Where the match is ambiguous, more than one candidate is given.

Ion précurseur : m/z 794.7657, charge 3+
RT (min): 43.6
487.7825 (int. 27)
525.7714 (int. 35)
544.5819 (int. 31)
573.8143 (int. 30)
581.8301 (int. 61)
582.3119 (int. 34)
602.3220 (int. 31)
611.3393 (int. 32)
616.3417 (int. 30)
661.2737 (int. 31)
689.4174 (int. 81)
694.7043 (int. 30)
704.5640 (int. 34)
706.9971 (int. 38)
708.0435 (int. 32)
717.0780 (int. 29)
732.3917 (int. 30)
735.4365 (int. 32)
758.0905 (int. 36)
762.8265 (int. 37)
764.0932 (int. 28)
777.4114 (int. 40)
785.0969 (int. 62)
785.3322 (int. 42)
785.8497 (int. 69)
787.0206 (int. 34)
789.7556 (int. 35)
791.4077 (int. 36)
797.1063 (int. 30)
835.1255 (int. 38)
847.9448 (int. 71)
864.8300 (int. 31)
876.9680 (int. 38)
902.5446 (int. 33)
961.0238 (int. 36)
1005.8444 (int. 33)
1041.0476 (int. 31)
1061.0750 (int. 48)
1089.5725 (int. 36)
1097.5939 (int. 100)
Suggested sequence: SVAGFTRFPSLGPYNVSKTALLG [good, 90%]
Mods: none
Formula: C110H172N28O31
Theoretical neutral mass: 2381.2743 Da
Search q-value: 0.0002
Protein match: Dehydrogenase/reductase SDR family member 4 (Dhrs4, Q99LB2)
Taxon: Mus musculus
Order not shown by the fragments: S1-F5, T6-S10, P13-Y14, N15-V16, S17-A20, L22-G23
Peak labels:
- 689.42: y7
- 902.54: y9
- 581.83: y11²⁺
- 961.02: y18²⁺
- 525.77: b10²⁺
- 582.31: b11²⁺
- 1041.05: b20²⁺
- 1097.59: b21²⁺
- 1089.57: y21-H2O²⁺
- 602.32: b12-NH3²⁺

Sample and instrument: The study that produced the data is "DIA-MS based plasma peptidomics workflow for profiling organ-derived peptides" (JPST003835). Sample: Mus musculus. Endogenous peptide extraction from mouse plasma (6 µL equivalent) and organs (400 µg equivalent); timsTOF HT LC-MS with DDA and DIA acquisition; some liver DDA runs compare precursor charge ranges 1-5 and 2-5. Experimental condition: material: liver; extract: endogenous peptide extract. Enzyme field: none; sample not digested. Analysis was carried out on timsTOF HT.